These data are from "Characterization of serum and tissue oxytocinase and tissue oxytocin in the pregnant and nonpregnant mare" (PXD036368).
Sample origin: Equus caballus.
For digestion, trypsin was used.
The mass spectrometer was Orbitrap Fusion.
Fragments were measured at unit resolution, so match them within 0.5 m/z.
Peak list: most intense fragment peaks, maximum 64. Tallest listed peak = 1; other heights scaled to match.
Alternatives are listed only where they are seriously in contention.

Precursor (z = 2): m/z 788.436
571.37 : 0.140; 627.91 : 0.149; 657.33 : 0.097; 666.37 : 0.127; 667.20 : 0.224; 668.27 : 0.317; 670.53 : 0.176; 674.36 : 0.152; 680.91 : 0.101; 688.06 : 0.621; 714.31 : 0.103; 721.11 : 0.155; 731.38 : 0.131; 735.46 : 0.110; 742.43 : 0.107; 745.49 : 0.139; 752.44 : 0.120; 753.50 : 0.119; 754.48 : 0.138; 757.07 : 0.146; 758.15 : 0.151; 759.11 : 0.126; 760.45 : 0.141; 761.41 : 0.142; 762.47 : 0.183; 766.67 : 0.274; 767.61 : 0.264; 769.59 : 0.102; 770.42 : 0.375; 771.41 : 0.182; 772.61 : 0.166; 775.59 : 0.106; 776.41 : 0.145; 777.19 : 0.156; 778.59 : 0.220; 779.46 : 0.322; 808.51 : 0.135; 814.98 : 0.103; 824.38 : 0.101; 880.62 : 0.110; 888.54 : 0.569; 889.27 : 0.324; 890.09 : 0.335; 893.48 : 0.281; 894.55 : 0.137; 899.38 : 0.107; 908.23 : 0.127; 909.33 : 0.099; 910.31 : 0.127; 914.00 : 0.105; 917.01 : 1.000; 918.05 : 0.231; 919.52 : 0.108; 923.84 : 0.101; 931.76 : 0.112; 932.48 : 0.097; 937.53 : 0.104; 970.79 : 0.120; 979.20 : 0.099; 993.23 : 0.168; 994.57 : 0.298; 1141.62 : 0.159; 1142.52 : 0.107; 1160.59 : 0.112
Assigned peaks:
668.27	y5
880.62	y7 +LV
937.53	y8 +G
994.57	y9 +G
1141.62	y10 +F
1160.59	b11
779.46	precursor-H2O++
Top hit: TGYLFGGLVHDIKR (almost certain, 99%)
Modifications: none
Elemental formula: C73H114N20O19
Matched intensity: 12%
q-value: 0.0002
Source protein: Anion exchange protein (SLC4A1, Q2Z1P9)
Protein's organism: Equus caballus
Order taken from the database: T1-L4, L8-V9, H10-D11, I12-R14